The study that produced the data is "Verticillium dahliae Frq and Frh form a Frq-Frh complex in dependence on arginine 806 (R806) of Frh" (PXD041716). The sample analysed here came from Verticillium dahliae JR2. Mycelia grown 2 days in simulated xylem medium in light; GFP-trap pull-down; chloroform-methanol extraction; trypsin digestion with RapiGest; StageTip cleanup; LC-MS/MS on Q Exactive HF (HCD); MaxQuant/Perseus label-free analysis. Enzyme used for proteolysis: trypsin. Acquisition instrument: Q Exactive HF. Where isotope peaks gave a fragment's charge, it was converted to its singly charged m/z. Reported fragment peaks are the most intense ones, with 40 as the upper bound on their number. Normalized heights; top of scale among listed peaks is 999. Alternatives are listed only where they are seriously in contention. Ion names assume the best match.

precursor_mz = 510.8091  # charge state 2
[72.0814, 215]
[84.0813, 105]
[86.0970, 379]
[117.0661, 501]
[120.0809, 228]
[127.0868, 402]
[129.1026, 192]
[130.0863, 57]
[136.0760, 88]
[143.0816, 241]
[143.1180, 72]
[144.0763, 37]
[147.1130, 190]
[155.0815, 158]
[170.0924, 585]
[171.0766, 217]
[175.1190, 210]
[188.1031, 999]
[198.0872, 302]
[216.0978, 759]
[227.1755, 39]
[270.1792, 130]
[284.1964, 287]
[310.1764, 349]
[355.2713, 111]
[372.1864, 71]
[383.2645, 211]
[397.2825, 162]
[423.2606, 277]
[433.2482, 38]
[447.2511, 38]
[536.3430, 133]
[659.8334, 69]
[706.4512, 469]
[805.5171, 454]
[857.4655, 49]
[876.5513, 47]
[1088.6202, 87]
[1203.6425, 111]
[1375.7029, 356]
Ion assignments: 147.1130 is y1 +K; 310.1764 is y2 +Y; 423.2606 is y3 +I; 536.3430 is y4 +I; 706.4512 is y6 +GI; 805.5171 is y7 +V; 876.5513 is y8 +A; 216.0978 is b2 +[Carbamidomethyl]-SA; 372.1864 is b4 +VG; 129.1026 is y1-H2O; 130.0863 is y1-NH3; 198.0872 is b2-H2O; 117.0661 is a1; 188.1031 is a2; 227.1755 is internal II; 270.1792 is internal VGI; 284.1964 is internal GII; 383.2645 is internal VGII; 397.2825 is internal GIII; 72.0814 is imm(V); 84.0813 is imm(K-NH3); 86.0970 is imm(L/I); 136.0760 is imm(Y)
Potential peptides:
- [Carbamidomethyl]-SAVGIIIYK, probability 85%
- something else, probability 15%
Modified residues: carbamidomethylation on the N-terminus; Chemical formula: C48H81N11O13; Precursor mass error: +2.1 ppm; Bond coverage: 8 of 8; From protein: 60S ribosomal protein L21-A (BJF96_g8705, A0A2J8DQX4); Organism: Verticillium dahliae